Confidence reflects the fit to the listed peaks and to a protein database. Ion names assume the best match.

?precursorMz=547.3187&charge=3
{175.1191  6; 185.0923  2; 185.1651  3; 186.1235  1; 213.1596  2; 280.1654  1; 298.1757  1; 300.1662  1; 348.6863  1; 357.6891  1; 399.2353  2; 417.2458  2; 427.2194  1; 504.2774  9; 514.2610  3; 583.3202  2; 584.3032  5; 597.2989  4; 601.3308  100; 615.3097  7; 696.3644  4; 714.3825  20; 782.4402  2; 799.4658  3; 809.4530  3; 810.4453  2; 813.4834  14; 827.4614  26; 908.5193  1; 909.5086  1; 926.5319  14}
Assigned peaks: y1 +R at 175.1191; y3 +IE at 417.2458; y4 +S at 504.2774; y5 +P at 601.3308; y7 +VL at 813.4834; b1 +[Carbamidomethyl]-K at 186.1235; b2 +N at 300.1662; b3 +V at 399.2353; b4 +D at 514.2610; b5 +T at 615.3097; b6 +V at 714.3825; b6^2 at 357.6891; b7 +L at 827.4614; b8 +V at 926.5319; y5-18 at 583.3202; y5-17 at 584.3032; b5-18 at 597.2989; b6-18 at 696.3644; b6-18^2 at 348.6863; b7-18 at 809.4530; b8-18 at 908.5193; b8-17 at 909.5086; a7 at 799.4658; int PS at 185.0923; int VL-28 at 185.1651; int VL at 213.1596; int LPS-18 at 280.1654; int LPS at 298.1757; int PSIE at 427.2194
Possible identities:
1) [Carbamidomethyl]-KNVDTVLVLPSIER [favoured, 65%]
2) K[Carbamidomethyl]NVDTVLVLPSIER [outside chance, 20%]
The fragments leave the site open.

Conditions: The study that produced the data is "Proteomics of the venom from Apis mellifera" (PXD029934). Derived from Apis mellifera. Sample details: material: crude venom. The sample was digested using trypsin. The data come from Q Exactive HF-X.